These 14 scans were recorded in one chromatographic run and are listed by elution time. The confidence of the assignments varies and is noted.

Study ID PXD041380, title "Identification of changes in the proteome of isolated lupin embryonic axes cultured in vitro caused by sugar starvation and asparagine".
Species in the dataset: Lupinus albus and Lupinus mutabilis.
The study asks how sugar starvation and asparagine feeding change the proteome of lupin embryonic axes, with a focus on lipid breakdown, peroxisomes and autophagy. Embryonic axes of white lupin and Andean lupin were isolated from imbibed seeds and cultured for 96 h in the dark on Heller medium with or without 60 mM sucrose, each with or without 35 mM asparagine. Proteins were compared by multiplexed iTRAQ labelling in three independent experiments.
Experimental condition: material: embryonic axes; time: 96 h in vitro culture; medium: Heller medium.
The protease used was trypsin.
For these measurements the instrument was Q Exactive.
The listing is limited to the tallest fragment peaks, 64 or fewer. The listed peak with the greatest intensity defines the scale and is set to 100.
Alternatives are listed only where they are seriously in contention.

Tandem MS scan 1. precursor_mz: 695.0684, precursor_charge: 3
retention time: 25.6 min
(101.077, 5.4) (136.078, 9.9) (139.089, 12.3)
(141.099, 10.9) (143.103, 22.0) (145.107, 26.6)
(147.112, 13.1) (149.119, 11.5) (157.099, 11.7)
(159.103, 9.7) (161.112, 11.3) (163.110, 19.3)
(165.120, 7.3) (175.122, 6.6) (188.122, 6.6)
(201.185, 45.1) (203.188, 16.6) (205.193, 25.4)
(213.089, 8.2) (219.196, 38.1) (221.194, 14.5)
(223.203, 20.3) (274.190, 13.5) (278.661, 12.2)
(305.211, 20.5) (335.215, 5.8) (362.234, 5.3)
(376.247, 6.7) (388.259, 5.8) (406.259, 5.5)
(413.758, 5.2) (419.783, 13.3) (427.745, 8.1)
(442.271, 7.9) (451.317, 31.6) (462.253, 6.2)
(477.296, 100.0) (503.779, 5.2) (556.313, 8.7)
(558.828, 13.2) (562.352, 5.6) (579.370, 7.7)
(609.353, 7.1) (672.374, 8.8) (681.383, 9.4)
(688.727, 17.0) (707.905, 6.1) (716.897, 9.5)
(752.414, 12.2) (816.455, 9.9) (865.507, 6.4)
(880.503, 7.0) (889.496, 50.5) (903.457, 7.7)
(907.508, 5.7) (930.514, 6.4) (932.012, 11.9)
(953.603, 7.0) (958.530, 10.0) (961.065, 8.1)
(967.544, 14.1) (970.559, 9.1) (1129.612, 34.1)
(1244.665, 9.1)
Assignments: y1 +K(itraq8) 451.317 | y2 +Q 579.370 | y6 865.507 | y8 +YT 1129.612 | b1 +(itraq8)-T 406.259 | b2++ +K(itraq8) 419.783 | b3++ +D 477.296 | b4++ +Y 558.828 | b5++ +T 609.353 | b7++ +GS 681.383 | b8++ +A 716.897 | b9++ +A 752.414 | y2-NH3 562.352 | b7-H2O++ 672.374 | precursor-H2O+++ 688.727 | tag ion 305.211
Possible sequences:
  (itraq8)-TK(itraq8)DYTGSAAQK(itraq8) selected as M+1 | 0.99

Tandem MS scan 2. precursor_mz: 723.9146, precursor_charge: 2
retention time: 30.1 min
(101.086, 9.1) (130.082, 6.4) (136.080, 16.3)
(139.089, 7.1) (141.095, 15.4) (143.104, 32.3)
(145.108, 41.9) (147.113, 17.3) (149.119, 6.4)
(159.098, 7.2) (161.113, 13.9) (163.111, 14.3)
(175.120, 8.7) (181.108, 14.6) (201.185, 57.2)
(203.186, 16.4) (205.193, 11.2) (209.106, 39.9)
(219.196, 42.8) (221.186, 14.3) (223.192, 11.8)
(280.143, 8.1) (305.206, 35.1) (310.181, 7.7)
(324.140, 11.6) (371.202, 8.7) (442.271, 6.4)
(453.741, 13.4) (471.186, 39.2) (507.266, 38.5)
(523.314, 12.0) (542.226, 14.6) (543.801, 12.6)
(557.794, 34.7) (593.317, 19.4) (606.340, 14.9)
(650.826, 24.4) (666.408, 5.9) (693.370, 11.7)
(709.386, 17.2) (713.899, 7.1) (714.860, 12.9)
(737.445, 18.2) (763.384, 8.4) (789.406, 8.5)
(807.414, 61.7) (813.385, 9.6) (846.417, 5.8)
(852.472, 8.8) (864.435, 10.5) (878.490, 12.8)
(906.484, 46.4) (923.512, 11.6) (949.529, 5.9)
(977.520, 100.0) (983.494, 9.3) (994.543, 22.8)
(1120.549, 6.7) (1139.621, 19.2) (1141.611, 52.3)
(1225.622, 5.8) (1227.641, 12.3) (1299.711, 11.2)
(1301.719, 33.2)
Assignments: y3 +NTK(itraq8) 666.408 | y4 +A 737.445 | y5 +D 852.472 | y6 +A 923.512 | y7 +A 994.543 | b2 +(itraq8)-FA 523.314 | b4 +AD 709.386 | y6-NH3 906.484 | y6-NH3++ 453.741 | y7-NH3 977.520
Possible sequences:
  (itraq8)-FAADANTK(itraq8) selected as M+1 | 0.99

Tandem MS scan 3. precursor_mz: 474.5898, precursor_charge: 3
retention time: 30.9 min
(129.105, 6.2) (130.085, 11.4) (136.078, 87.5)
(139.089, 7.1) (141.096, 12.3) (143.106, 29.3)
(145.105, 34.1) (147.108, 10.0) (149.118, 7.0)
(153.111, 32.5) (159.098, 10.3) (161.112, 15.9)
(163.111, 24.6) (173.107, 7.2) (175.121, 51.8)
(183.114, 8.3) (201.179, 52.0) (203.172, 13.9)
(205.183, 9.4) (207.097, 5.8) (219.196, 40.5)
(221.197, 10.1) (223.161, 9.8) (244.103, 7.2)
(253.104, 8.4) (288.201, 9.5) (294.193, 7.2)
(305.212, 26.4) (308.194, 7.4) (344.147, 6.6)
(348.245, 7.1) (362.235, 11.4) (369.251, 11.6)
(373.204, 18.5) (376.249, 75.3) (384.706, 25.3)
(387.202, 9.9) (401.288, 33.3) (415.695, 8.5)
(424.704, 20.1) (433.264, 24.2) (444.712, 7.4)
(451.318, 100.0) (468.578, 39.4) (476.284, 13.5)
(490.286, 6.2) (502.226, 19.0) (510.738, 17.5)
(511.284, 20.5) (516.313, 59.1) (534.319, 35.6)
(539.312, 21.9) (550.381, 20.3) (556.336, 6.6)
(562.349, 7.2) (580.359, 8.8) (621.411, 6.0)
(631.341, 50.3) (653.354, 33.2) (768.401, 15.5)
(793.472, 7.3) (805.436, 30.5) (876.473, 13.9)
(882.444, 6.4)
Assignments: y1 +R 175.121 | y2 +I 288.201 | y3 +L 401.288 | y4 +D 516.313 | y5 +D 631.341 | y6 +H 768.401 | y6++ 384.706 | y7 +N 882.444 | b1 +(itraq8)-A 376.249 | b2 +Y 539.312 | b3 +N 653.354 | b6++ +HDD 510.738 | b4-NH3++ 387.202 | b5-NH3++ 444.712 | b6-NH3++ 502.226 | precursor-NH3+++ 468.578 | int DDL 344.147 | imm(Y) 136.078 | tag ion 305.212
Possible sequences:
  (itraq8)-AYNHDDLIR selected as M+1 | 0.99

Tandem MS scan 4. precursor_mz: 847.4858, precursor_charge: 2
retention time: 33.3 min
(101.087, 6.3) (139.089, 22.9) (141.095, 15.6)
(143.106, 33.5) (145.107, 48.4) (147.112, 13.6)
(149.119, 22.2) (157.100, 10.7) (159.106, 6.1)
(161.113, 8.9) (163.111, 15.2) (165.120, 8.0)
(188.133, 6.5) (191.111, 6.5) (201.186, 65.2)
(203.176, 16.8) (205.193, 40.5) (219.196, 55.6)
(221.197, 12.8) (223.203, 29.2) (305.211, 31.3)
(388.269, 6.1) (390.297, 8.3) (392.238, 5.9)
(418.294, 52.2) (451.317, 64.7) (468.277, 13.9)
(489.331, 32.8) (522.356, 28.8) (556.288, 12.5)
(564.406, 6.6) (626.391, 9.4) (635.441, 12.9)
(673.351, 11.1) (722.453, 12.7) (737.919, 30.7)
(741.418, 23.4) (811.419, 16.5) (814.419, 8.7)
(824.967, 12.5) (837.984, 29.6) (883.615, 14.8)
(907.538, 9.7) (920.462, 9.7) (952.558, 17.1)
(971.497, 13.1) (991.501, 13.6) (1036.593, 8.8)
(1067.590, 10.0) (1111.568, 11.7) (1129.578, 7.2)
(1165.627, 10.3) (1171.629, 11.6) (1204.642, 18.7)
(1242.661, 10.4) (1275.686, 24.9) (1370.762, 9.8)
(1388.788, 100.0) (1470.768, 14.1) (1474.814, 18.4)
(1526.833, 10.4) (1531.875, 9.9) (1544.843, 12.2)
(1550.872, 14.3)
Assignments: y1 +K(itraq8) 451.317 | y2 +I 564.406 | y6 952.558 | y7 +D 1067.590 | y8 +H 1204.642 | y9 +A 1275.686 | b1 +(itraq8)-L 418.294 | b2 +A 489.331 | b3 +H 626.391 | b4 +D 741.418 | b6 +TE 971.497 | b8 +GT 1129.578 | b9 +I 1242.661 | y6-NH3++ 468.277 | b8-H2O 1111.568 | b8-H2O++ 556.288 | a1 390.297 | precursor-H2O++ 837.984 | tag ion 305.211
Possible sequences:
  (itraq8)-LAHDTEGTIK(itraq8) selected as M+1 | 0.99

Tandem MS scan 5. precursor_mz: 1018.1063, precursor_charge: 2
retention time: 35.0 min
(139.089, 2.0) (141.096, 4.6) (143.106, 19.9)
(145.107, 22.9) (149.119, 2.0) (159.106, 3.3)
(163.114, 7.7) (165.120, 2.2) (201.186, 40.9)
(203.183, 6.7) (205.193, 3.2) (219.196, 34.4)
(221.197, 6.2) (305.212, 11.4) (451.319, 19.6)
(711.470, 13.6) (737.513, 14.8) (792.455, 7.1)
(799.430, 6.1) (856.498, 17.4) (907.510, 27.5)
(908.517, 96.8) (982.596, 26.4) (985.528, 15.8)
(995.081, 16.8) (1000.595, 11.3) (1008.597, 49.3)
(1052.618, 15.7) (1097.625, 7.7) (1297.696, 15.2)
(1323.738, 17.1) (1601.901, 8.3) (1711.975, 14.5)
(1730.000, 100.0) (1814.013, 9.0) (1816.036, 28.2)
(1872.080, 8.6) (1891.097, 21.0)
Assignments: y1 +K(itraq8) 451.319 | y3 +LF 711.470 | y5 +RD 982.596 | y6 +D 1097.625 | y8 +AE 1297.696 | b1 +(itraq8)-K(itraq8) 737.513 | b4 +AED 1052.618 | b6 +RD 1323.738 | b8++ +LF 792.455 | precursor-H2O++ 1008.597 | tag ion 305.212
Possible sequences:
  (itraq8)-K(itraq8)AEDRDLFK(itraq8) selected as M+1 | 0.99

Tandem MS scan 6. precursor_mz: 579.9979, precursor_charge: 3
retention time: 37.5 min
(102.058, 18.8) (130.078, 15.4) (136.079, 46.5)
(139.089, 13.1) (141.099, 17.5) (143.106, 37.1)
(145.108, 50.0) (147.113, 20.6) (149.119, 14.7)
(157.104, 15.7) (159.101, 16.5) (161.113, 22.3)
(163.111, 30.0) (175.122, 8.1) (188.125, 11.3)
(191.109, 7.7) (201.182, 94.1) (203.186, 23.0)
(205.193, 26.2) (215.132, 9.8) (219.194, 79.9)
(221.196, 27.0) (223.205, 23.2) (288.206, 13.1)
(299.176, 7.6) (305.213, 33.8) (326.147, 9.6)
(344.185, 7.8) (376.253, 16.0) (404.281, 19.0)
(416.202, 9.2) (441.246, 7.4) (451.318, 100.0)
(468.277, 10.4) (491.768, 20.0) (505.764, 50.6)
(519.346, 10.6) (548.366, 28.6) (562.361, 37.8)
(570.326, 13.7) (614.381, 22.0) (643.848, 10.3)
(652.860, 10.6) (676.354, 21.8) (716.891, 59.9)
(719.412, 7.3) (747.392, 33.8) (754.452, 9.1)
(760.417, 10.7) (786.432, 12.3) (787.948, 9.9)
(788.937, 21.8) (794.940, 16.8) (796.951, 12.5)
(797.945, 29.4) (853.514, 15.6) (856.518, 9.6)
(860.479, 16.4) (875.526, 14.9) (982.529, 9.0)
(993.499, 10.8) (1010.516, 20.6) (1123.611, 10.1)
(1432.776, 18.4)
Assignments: y1 +K(itraq8) 451.318 | y2 +Y 614.381 | y4 +EL 856.518 | b1 +(itraq8)-Y 468.277 | b5++ 441.246 | b6 +E 1010.516 | b6++ 505.764 | b7 +L 1123.611 | b8++ +Y 643.848 | y2-NH3++ 299.176 | b6-NH3 993.499 | a6 982.529 | tag ion 305.213
Possible sequences:
  (itraq8)-YREGAELYK(itraq8) selected as M+1 | 0.98

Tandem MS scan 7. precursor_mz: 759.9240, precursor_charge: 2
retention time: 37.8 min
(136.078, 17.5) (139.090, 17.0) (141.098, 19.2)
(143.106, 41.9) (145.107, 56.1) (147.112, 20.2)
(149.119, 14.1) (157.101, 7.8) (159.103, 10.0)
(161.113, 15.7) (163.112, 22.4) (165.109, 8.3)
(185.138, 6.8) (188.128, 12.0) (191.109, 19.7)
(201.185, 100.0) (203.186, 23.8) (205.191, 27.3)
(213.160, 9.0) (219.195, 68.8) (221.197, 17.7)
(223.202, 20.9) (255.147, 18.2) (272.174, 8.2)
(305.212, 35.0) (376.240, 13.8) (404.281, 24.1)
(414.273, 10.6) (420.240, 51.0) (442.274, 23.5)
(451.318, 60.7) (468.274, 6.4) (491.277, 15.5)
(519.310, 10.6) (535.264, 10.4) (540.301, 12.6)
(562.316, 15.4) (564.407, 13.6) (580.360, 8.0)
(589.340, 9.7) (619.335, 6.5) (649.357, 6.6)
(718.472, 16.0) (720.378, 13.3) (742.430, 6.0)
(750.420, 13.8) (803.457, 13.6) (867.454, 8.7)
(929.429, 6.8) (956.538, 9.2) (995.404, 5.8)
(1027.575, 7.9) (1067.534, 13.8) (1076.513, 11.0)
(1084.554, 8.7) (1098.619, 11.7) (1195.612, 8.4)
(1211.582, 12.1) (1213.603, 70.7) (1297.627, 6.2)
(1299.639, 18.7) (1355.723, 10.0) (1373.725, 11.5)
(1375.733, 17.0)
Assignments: y1 +K(itraq8) 451.318 | y2 +E 580.360 | y6 956.538 | y7 +A 1027.575 | y8 +A 1098.619 | b1 +(itraq8)-D 420.240 | b2 +A 491.277 | b3 +A 562.316 | b4 +G 619.335 | b5 +T 720.378 | b6 +F 867.454 | b8 +AE 1067.534 | precursor-H2O++ 750.420 | tag ion 305.212
Possible sequences:
  (itraq8)-DAAGTFAEK(itraq8) selected as M+1 | 0.99

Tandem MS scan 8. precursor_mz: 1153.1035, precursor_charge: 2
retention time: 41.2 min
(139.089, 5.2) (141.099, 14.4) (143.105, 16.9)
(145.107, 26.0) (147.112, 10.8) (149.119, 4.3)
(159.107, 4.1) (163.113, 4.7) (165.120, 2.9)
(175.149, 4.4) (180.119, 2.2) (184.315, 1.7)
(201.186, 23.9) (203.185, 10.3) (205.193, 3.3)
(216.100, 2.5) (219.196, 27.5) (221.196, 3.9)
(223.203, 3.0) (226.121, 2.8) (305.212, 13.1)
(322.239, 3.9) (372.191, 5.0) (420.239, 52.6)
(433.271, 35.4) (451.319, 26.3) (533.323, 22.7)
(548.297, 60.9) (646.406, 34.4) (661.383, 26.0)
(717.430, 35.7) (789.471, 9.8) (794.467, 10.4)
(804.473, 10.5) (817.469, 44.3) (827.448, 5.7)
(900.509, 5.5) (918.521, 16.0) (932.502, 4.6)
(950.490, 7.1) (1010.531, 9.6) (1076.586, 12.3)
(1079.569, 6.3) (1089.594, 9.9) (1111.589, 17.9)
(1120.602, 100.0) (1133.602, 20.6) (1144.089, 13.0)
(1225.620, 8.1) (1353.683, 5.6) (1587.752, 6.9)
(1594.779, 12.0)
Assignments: y1 +K(itraq8) 451.319 | y4 +SQQ 794.467 | y6 +SE 1010.531 | y8 +SQ 1225.620 | y9 +Q 1353.683 | y11 +SM(ox) 1587.752 | b1 +(itraq8)-D 420.239 | b2 +L 533.323 | b3 +L 646.406 | b5 +AS 804.473 | b7 +M(ox)Q 1079.569 | y7-H2O 1120.602 | precursor-NH3++ 1144.089 | tag ion 305.212
Possible sequences:
  (itraq8)-DLLASM(ox)QSQSESQQK(itraq8) selected as M+1 | 0.99

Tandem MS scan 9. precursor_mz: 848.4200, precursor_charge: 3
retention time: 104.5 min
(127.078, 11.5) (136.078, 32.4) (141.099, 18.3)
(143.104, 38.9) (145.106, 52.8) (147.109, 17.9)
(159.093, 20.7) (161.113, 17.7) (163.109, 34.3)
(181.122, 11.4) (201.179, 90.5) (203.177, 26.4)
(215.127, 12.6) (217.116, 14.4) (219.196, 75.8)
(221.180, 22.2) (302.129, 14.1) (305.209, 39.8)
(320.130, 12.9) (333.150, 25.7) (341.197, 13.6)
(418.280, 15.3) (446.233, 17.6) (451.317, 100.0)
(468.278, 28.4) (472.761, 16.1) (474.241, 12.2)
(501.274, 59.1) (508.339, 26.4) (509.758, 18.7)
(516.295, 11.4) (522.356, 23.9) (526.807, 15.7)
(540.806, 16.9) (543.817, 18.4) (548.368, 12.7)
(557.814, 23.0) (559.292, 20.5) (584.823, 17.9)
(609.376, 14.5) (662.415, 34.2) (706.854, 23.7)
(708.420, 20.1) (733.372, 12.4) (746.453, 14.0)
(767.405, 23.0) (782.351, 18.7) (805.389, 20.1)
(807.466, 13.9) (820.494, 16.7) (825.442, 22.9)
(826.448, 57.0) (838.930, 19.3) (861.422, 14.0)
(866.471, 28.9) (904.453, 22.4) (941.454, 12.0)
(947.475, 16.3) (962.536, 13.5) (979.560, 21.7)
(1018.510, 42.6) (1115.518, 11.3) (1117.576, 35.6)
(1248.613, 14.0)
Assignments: y1 +K(itraq8) 451.317 | y2 +G 508.339 | y3 +T 609.376 | y4 +H 746.453 | y7++ +GID 516.295 | y8++ +H 584.823 | y10++ +DE 706.854 | b3 +(itraq8)-FWE 767.405 | b4 +V 866.471 | b5 +I 979.560 | imm(W) 159.093
Possible sequences:
  (itraq8)-FWEVIC(mmts)DEHGIDHTGK(itraq8) selected as M+3 | 0.99

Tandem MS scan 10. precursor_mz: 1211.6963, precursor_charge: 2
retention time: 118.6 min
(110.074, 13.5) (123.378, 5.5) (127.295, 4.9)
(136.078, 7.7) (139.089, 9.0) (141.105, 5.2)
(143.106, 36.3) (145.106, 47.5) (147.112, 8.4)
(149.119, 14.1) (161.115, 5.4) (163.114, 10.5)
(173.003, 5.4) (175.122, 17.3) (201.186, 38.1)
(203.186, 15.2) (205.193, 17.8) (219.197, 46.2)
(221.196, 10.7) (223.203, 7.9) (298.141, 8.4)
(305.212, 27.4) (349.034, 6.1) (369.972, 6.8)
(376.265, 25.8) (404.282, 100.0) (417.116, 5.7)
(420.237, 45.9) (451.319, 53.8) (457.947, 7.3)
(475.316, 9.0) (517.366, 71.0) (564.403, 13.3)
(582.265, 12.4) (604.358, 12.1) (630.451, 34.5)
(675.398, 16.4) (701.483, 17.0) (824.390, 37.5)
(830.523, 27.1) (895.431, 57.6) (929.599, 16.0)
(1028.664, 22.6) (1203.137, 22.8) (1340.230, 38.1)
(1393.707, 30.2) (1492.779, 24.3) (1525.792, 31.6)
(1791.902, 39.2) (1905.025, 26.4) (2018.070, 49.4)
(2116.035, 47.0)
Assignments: y1 +R 175.122 | y9 1393.707 | y10 +V 1492.779 | y14 1905.025 | y15 +I 2018.070 | b1 +(itraq8)-V 404.282 | b2 +I 517.366 | b3 +I 630.451 | b4 +A 701.483 | b5 +E 830.523 | b6 +V 929.599 | b7 +V 1028.664 | tag ion 305.212
Possible sequences:
  (itraq8)-VIIAEVVIEEEGNK(itraq8)DR selected as M+1 | 0.99

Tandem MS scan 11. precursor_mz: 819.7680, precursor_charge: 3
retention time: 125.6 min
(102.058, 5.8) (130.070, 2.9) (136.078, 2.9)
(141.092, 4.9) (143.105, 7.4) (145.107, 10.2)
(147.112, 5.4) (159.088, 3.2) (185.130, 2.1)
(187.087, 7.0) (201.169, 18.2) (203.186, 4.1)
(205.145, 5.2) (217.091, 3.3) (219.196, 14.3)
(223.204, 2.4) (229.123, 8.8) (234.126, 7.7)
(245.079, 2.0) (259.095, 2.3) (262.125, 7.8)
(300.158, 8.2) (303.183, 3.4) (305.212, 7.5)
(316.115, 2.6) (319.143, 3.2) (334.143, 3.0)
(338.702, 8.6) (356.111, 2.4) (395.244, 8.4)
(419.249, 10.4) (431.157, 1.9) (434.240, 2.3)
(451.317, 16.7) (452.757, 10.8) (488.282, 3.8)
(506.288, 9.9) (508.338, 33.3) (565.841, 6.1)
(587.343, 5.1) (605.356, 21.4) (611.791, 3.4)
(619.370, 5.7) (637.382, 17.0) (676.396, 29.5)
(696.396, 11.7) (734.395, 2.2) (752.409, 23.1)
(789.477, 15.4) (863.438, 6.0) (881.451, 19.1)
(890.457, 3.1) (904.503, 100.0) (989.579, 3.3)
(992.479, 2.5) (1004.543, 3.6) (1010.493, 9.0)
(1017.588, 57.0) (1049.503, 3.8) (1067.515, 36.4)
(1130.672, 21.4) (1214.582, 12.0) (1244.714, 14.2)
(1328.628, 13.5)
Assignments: b2 +(itraq8)-NS 506.288 | b3 +L 619.370 | b4 +G 676.396 | b5 +I 789.477 | b6 +D 904.503 | y19-NH3++ 1010.493 | b2-H2O 488.282 | b9-NH3 1214.582 | int EIG 300.158 | tag ion 305.212
Possible sequences:
  (itraq8)-NSLGIDDPDAAAMHLEIGRR selected as M+2 | 0.75

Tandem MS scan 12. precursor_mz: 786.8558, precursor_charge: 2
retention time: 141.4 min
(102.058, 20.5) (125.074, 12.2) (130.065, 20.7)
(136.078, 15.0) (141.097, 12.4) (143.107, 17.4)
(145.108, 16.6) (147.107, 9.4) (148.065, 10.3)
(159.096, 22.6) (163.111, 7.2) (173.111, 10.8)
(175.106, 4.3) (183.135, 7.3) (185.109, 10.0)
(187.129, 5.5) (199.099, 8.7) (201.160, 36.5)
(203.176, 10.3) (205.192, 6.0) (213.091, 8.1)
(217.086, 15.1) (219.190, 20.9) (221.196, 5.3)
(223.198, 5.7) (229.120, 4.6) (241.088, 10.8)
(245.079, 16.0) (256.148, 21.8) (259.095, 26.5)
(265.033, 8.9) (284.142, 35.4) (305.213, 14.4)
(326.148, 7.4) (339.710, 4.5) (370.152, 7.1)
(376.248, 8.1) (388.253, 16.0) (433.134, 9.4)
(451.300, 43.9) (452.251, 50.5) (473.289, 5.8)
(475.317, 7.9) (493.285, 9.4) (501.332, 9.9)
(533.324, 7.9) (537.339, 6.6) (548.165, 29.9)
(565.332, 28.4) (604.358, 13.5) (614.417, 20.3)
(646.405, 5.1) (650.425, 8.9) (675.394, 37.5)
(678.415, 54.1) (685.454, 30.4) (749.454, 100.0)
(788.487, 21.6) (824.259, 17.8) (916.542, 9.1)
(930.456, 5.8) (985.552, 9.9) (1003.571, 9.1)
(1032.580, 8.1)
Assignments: y6 824.259 | b1 +(itraq8)-M(ox) 452.251 | b2 +I 565.332 | b3 +L 678.415 | b4 +A 749.454 | b6 +PW 1032.580 | y2-H2O 259.095 | b2-CH4SO 501.332 | b3-CH4SO 614.417 | b4-CH4SO 685.454 | a2 537.339 | a3 650.425 | int PWC(mmts) 433.134 | int PWC(mmts)D 548.165 | tag ion 305.213
Possible sequences:
  (itraq8)-M(ox)ILAPWC(mmts)DEE | 0.99

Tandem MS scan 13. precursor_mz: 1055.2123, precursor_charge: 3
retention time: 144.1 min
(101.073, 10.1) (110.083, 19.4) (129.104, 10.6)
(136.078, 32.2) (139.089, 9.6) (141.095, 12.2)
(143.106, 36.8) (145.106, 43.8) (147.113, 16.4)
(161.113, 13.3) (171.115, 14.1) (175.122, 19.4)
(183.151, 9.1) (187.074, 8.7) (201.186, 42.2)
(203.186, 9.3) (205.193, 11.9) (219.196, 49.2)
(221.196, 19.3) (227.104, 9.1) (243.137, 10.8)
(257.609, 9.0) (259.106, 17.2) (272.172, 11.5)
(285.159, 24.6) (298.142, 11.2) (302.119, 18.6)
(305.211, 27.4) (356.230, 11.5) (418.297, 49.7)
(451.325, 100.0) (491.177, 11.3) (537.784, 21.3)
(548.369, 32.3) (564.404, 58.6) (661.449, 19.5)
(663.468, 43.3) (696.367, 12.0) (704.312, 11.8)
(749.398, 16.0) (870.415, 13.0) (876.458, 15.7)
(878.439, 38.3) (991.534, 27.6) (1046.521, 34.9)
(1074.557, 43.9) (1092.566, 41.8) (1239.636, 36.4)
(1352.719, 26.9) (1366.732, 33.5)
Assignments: y1 +K(itraq8) 451.325 | y2 +L 564.404 | y3 +V 663.468 | y9 1366.732 | b1 +(itraq8)-I 418.297 | b4 +SED 749.398 | b5 +E 878.439 | b6 +I 991.534 | b7 +T 1092.566 | b8 +F 1239.636 | b9 +L 1352.719 | b7-H2O 1074.557 | int DDPY 491.177 | imm(Y) 136.078 | tag ion 305.211
Possible sequences:
  (itraq8)-ISEDEITFLTGGDDPYN(deam)DNVVLK(itraq8) | 0.40
  (itraq8)-ISEDEITFLTGGDDPYNDN(deam)VVLK(itraq8) | 0.25
  (itraq8)-ISEDEITFLTGGDDPYNDNVVLK(itraq8) selected as M+1 | 0.20
Deamidation and a 13C precursor both add about 1 Da.

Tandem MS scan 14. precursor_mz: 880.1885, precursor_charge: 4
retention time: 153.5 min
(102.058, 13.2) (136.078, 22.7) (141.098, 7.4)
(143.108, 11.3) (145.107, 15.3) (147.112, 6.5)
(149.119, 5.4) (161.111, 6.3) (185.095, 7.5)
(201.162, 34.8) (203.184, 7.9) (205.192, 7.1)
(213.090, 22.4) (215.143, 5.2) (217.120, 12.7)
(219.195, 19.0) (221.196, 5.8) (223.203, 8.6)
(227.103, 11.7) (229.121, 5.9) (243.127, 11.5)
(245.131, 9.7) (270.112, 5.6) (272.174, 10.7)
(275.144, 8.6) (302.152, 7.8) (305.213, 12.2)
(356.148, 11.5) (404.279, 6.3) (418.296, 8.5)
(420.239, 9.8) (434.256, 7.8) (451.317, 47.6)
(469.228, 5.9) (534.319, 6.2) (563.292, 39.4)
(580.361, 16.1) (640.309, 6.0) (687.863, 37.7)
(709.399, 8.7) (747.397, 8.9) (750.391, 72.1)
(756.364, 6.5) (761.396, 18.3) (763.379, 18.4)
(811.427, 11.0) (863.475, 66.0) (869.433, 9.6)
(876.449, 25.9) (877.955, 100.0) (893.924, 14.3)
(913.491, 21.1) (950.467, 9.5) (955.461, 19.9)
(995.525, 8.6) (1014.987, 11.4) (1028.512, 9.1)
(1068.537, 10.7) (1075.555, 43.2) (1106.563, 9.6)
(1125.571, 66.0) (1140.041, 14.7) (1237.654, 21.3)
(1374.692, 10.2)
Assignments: y1 +K(itraq8) 451.317 | y2 +E 580.361 | y3 +E 709.399 | y5 +GF 913.491 | y6 +D 1028.512 | y7 +P 1125.571 | y7++ 563.292 | y13++ 893.924 | y14++ +I 950.467 | y15++ +E 1014.987 | b3 +(itraq8)-GTA 534.319 | b5 +TD 750.391 | b6 +I 863.475 | b8 +PD 1075.555 | int PFG 302.152 | tag ion 305.213
Possible sequences:
  (itraq8)-GTATDIPDPFGIEIGNPEEIPDGFEEK(itraq8) with a sodium ion in place of a proton (+21.982 Da) (unlocalised) | 0.90